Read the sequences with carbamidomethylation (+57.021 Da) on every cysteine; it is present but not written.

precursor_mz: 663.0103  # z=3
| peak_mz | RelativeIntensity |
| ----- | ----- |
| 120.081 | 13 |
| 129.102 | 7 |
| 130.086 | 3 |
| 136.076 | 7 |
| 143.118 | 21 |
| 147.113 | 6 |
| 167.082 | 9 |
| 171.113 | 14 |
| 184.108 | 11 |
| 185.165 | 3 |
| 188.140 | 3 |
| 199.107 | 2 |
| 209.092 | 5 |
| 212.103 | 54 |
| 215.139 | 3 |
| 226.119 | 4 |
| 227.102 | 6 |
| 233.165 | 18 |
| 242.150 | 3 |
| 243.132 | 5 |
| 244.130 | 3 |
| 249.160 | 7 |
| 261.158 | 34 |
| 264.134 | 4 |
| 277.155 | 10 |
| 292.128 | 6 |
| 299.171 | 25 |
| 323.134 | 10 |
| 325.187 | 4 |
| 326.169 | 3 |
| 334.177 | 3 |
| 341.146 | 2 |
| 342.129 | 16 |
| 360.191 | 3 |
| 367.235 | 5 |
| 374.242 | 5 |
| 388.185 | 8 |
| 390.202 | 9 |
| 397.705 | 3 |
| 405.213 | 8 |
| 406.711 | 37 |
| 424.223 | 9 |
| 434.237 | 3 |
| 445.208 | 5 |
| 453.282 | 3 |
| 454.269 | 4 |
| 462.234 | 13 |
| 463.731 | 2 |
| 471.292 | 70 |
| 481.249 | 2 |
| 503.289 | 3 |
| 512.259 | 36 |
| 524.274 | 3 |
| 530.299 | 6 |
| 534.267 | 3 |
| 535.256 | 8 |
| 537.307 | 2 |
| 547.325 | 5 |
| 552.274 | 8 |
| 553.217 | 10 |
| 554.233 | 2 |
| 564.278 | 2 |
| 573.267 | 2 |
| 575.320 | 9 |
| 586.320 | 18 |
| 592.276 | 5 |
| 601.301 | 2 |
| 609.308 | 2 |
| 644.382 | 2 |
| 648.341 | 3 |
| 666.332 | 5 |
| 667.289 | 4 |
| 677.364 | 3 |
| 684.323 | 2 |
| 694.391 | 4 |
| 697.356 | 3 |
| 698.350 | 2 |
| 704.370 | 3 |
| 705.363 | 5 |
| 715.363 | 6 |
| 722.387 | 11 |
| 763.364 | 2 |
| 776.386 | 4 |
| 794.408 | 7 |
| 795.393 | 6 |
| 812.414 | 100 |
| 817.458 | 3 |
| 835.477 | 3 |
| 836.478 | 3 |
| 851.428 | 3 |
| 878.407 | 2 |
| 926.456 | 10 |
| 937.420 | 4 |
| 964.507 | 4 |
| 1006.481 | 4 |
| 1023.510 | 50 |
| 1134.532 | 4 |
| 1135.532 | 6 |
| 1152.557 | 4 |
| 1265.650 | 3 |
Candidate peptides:
1. GLQYLFLEPNPEDPLNK (secure, 99%)
Molecular formula: C92H139N21O28; Theoretical neutral mass: 1986.0098 Da; Precursor error: -0.4 ppm; Share of listed intensity explained: 83%; From protein: NEDD8-conjugating enzyme Ubc12 (UBE2M, P61081); Protein positions: 131-147; Protein's organism: Homo sapiens; Residues the ladder does not order: G1-L2
Fragment assignments: 120.08 -> immonium F, 129.10 -> y1-H2O, 130.09 -> y1-NH3, 136.08 -> immonium Y, 143.12 -> a2, 147.11 -> y1, 171.11 -> b2, 184.11 -> PN-CO internal, 199.11 -> EP-CO internal, 209.09 -> EP-H2O internal, 212.10 -> PN internal, 215.14 -> LE-CO internal, 227.10 -> EP internal, 242.15 -> LQ internal, 243.13 -> LE internal, 244.13 -> y2-NH3, 249.16 -> YL-CO internal, 261.16 -> y2, 264.13 -> QY-CO internal, 277.16 -> YL internal, 292.13 -> QY internal, 299.17 -> b3, 323.13 -> EPN-H2O internal, 325.19 -> PLN internal, 326.17 -> DPL internal, 341.15 -> EPN internal, 342.13 -> PED internal, 374.24 -> y3, 390.20 -> FLE internal, 397.71 -> y7-H2O(2+), 405.21 -> LQY internal, 406.71 -> y7(2+), 424.22 -> YLF internal, 434.24 -> a4, 445.21 -> b4-NH3, 453.28 -> y4-H2O, 454.27 -> y4-NH3, 462.23 -> b4, 463.73 -> y8(2+), 471.29 -> y4, 503.29 -> LFLE internal, 512.26 -> y9(2+), 537.31 -> YLFL internal, 547.33 -> a5, 575.32 -> b5, 586.32 -> y5, 694.39 -> a6, 697.36 -> y6-H2O, 698.35 -> y12-NH3(2+), 704.37 -> b6-H2O, 705.36 -> b6-NH3, 715.36 -> y6, 722.39 -> b6, 794.41 -> y7-H2O, 795.39 -> y7-NH3, 812.41 -> y7, 817.46 -> b7-H2O, 835.48 -> b7, 926.46 -> y8, 964.51 -> b8, 1006.48 -> y9-NH3, 1023.51 -> y9, 1134.53 -> y10-H2O, 1135.53 -> y10-NH3, 1152.56 -> y10

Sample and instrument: This sample is of Homo sapiens origin. Fragmentation by HCD.